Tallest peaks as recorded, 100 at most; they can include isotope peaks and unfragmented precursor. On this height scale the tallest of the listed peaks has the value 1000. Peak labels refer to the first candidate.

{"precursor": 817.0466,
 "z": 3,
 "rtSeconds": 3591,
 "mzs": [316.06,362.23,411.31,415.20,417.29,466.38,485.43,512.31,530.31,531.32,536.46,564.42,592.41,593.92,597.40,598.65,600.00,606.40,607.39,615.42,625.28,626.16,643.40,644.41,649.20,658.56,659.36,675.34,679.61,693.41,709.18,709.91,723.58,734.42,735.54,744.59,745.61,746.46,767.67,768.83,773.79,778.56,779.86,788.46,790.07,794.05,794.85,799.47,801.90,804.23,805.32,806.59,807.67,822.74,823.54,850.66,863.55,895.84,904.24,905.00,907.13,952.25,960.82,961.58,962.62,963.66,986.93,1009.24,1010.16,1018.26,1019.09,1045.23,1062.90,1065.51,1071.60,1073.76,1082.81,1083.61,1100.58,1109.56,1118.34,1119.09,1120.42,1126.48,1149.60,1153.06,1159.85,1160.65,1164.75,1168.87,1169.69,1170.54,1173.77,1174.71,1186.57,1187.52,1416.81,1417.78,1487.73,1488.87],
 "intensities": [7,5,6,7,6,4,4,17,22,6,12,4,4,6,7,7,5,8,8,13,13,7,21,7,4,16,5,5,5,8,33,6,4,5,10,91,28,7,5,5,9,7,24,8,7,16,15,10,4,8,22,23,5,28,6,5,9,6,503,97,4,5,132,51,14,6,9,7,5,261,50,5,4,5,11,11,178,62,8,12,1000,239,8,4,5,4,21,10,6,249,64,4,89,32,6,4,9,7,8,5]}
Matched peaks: y13^2+ at 709.18, y14^2+ at 744.59, y16^2+ at 822.74, y17^2+ at 904.24, y18^2+ at 960.82, y19^2+ at 1018.26, y20^2+ at 1082.81, y21^2+ at 1118.34, y22^2+ at 1168.87, b5 at 530.31, b6 at 643.40, b7 at 806.59, y22-H2O^2+ at 1159.85, b5 13C at 531.32, b6 13C at 644.41, b7 13C at 807.67
Candidate peptides: {"ITAEDIYGVATEDSYSKEDASGK": "very high, 99%"}
Modifications: none | Theoretical neutral mass: 2448.1180 Da | Bond coverage: 9 of 22 | Protein: Ig-like domain (Group 3) (SAMN02745229_03264, A0A1M6C3D4) | Observed mass: 2448.118 Da | Order not shown by the fragments: G8-V9, T11-K23

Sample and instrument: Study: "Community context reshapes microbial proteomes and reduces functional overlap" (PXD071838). The proteins were cleaved with trypsin. Fragmentation technique: CID. Fragment tolerance: 0.5 m/z.